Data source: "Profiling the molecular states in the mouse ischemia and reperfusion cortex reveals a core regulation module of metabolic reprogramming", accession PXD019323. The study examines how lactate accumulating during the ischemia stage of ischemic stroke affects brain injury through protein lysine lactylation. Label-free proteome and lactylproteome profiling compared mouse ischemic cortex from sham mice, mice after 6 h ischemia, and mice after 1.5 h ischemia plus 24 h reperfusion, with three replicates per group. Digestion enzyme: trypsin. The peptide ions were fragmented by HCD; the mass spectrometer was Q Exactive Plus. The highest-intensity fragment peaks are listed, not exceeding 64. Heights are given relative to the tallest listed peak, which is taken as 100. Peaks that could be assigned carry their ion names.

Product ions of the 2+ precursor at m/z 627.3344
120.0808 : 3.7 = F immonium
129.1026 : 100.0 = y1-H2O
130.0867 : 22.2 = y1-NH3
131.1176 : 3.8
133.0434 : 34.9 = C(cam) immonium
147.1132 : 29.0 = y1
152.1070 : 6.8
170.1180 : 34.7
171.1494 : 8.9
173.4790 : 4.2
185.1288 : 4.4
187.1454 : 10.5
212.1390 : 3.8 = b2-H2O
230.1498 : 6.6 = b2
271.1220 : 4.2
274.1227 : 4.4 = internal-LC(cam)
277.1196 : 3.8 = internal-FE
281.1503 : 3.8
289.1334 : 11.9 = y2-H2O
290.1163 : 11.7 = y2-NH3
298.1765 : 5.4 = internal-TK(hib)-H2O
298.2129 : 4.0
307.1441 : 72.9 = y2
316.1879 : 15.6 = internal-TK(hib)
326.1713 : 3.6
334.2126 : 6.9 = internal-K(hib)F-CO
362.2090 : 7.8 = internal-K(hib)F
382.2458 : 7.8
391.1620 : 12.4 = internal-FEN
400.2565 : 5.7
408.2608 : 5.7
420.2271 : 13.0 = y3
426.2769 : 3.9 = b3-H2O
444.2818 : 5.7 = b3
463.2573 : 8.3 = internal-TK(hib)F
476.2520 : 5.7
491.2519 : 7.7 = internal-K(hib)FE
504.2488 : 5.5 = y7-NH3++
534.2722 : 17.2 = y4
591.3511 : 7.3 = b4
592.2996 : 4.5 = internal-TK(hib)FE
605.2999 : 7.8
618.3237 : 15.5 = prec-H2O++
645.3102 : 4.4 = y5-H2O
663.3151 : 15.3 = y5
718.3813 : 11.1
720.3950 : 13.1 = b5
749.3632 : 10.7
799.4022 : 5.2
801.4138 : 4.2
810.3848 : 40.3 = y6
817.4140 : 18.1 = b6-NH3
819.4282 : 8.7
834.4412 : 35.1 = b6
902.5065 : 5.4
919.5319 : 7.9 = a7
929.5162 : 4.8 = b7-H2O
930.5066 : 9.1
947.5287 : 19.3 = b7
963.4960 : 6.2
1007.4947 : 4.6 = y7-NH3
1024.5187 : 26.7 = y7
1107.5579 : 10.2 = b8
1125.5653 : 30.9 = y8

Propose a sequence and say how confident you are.
1. KTK(hib)FENLC(cam)K 90%

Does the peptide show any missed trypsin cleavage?
After K1; 1 in total.

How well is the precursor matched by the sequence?
We calculate m/z 627.3316, so the error is +4.5 ppm.

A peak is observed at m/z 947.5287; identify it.
m/z 947.5287 = b7; the first 7 residues (KTKFENL), charge 1+.